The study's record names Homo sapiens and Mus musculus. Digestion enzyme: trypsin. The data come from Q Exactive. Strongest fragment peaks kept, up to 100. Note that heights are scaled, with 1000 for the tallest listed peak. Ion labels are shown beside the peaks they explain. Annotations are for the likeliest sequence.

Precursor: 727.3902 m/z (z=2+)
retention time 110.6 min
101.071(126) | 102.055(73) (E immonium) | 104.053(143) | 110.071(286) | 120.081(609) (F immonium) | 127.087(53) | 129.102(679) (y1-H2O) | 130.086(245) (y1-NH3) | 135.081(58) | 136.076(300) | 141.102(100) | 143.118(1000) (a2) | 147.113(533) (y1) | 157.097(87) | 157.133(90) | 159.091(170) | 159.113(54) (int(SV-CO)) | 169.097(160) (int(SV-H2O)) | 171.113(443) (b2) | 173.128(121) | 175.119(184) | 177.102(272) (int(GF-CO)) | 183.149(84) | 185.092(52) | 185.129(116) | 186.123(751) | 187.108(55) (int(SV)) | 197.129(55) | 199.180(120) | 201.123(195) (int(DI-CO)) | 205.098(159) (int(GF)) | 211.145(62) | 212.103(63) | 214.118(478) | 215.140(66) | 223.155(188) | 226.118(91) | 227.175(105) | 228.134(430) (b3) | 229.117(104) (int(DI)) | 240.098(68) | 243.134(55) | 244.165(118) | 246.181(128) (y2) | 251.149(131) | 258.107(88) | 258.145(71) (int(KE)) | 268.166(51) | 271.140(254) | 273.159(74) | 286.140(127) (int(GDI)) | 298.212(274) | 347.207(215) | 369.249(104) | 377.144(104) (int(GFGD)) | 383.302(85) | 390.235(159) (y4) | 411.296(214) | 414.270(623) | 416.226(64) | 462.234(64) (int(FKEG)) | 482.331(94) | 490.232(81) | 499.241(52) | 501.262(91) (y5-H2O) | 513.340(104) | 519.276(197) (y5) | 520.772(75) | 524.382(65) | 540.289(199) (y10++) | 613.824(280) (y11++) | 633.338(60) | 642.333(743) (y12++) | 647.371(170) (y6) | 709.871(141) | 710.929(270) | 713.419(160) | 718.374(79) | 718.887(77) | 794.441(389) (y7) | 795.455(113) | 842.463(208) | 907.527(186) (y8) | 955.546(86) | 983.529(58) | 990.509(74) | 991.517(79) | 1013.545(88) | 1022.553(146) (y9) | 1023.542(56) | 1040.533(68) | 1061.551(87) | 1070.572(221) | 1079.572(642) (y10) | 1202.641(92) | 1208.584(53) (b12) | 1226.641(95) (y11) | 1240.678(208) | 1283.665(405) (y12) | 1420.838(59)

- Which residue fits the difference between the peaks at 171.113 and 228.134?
  Observed difference: 57.021. Matching residue: glycine (G). Residue mass: 57.021.

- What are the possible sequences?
  1) GIGFGDIFKEGSVK 99%

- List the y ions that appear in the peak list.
  y1, y2, y4, y5, y6, y7, y8, y9, y10, y11 and y12.

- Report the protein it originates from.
  CD2-associated protein (CD2AP, Q9Y5K6, Homo sapiens), residues 213 to 226 (other genes whose proteins hold it: 1).